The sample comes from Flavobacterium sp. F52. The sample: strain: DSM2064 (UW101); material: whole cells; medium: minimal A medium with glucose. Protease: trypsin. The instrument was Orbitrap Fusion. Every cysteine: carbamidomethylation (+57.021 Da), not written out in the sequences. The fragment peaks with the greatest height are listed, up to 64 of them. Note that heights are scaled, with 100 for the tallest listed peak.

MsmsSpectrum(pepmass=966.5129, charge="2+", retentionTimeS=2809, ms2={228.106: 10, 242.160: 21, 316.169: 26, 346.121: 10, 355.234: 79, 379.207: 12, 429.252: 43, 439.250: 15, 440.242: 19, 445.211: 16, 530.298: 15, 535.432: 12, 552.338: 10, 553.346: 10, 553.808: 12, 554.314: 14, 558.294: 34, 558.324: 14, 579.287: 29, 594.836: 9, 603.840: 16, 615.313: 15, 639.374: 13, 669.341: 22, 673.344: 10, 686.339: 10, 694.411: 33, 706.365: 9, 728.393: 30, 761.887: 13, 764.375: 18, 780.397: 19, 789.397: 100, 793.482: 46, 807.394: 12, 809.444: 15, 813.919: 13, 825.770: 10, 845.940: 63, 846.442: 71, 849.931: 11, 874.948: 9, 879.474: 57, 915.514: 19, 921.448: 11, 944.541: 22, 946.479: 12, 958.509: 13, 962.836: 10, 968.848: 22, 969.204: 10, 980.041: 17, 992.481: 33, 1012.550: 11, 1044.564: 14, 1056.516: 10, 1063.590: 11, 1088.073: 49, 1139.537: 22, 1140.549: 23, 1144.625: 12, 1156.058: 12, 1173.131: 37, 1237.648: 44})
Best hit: LQLPELVFANLDEAFGR
Estimated probability: 99%
Modified residues: none
Error: -2.1 ppm
Explained intensity: 38%
Neutral mass: 1931.011 Da
Order taken from the database: L1-Q2, P4-L6, L11-D12, E13-A14, F15-R17
Identified fragments: y14++ (789.397); b3 (355.234); y15++ isotope (846.442); y15++ (845.940); b7 (793.482); y9 (992.481); b6 (694.411); y5 (579.287); y10 isotope (1140.549); y10 (1139.537); y14-H2O++ (780.397); y7 (807.394); y3 (379.207); y8 (921.448)